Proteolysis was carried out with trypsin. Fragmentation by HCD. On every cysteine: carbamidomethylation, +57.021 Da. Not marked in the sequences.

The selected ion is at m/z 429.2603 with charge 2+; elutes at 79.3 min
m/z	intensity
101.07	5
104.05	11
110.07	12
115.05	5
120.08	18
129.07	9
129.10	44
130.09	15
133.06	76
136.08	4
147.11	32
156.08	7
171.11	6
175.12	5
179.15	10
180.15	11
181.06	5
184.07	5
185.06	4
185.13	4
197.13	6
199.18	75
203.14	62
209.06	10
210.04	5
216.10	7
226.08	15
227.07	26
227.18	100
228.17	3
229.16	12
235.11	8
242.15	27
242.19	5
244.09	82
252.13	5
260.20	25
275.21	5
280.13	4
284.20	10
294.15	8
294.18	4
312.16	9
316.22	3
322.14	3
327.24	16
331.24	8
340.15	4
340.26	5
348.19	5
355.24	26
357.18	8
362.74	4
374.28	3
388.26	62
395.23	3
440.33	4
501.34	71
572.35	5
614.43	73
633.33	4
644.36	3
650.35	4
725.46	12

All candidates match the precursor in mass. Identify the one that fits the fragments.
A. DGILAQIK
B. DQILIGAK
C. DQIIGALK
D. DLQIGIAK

DQIIGALK, candidate C. Counting the matched b and y ions gives 3 for A, 6 for B, 8 for C and 5 for D.

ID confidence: 99%
Fragment assignments: {"244.09": "b2", "614.43": "y6", "501.34": "y5", "388.26": "y4", "129.10": "y1-H2O", "147.11": "y1", "242.15": "int IGA", "227.07": "b2-NH3", "355.24": "int QII", "260.20": "y2", "130.09": "y1-NH3", "226.08": "b2-H2O", "725.46": "y7-NH3", "284.20": "int IIG", "331.24": "y3", "357.18": "b3", "216.10": "a2", "242.19": "y2-H2O", "101.07": "imm(Q)", "340.15": "b3-NH3"}